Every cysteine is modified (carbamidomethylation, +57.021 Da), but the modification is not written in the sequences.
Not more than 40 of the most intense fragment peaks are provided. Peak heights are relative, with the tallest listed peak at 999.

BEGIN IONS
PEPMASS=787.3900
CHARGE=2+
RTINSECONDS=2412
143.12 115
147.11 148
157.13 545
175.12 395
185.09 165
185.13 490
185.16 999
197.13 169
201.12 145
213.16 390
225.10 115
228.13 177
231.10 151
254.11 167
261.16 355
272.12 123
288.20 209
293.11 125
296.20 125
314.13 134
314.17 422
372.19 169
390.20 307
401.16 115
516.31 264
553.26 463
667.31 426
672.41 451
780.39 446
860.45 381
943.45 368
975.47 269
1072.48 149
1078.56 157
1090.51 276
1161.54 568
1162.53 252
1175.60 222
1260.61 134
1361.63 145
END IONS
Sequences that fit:
#1 LVSTTEYLNYEGGK | 99%
Modified residues: none
Intensity explained: 39%
From protein: methionine--tRNA ligase (MMYC01_204748, A0A175W5W1)
Residues: 359-372
Protein's organism: Madurella mycetomatis
Measured neutral mass: 1572.765 Da
Order taken from the database: L1-V2, S3-T5
Fragment assignments:
| m/z | ion |
|---|---|
| 147.11 | y1 |
| 185.16 | a2 |
| 213.16 | b2 |
| 261.16 | y3 |
| 372.19 | y4-H2O |
| 390.20 | y4 |
| 553.26 | y5 |
| 667.31 | y6 |
| 780.39 | y7 |
| 943.45 | y8 |
| 1072.48 | y9 |
| 1361.63 | y12 |

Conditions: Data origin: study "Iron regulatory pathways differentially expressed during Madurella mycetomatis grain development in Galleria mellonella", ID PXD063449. Sample species: Madurella mycetomatis. Sample conditions: strain: MM55; material: mycelia; treatment: iron limitation; time: 7 days; medium: iron-deplete yeast nitrogen base with glucose and glutamine, pH 6.5; extract: SDS lysate, FASP tryptic digest. Proteins were proteolysed with trypsin. Instrument used: Q Exactive. Fragmentation used: HCD.